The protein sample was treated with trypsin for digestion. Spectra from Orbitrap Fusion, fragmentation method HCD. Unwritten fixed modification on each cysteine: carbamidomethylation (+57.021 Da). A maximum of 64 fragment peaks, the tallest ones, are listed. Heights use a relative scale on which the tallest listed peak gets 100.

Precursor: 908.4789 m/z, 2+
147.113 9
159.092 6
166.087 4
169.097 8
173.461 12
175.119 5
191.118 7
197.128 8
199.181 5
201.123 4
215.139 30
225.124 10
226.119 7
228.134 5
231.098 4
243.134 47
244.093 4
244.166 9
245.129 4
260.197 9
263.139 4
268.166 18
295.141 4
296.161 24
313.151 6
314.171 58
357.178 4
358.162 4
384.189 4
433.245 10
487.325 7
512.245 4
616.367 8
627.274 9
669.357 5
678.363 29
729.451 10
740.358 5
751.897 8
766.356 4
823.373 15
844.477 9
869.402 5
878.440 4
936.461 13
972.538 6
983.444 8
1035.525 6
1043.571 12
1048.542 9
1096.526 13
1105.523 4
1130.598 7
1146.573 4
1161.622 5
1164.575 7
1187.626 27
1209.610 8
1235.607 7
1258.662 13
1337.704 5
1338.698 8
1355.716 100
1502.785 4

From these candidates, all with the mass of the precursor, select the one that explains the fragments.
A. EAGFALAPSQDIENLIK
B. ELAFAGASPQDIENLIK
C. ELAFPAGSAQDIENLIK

Answer C: ELAFPAGSAQDIENLIK. How many b and y ions match? 7 for A, 13 for B and 17 for C.

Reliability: secure
Assignments:
y1: 147.113
internal-PA: 169.097
a2: 215.139
b2-H2O: 225.124
internal-PAG: 226.119
internal-NL: 228.134
b2: 243.134
internal-QD: 244.093
internal-FP: 245.129
y2: 260.197
b3-H2O: 296.161
internal-PAGS: 313.151
b3: 314.171
internal-QDI: 357.178
internal-DIE: 358.162
internal-PAGSA: 384.189
y4: 487.325
internal-PAGSAQ: 512.245
y5: 616.367
y13-H2O 2+: 669.357
y13 2+: 678.363
y6: 729.451
y14 2+: 751.897
y7: 844.477
y8: 972.538
y9: 1043.571
y10: 1130.598
y11: 1187.626
y12: 1258.662
y13-H2O: 1337.704
y13-NH3: 1338.698
y13: 1355.716
y14: 1502.785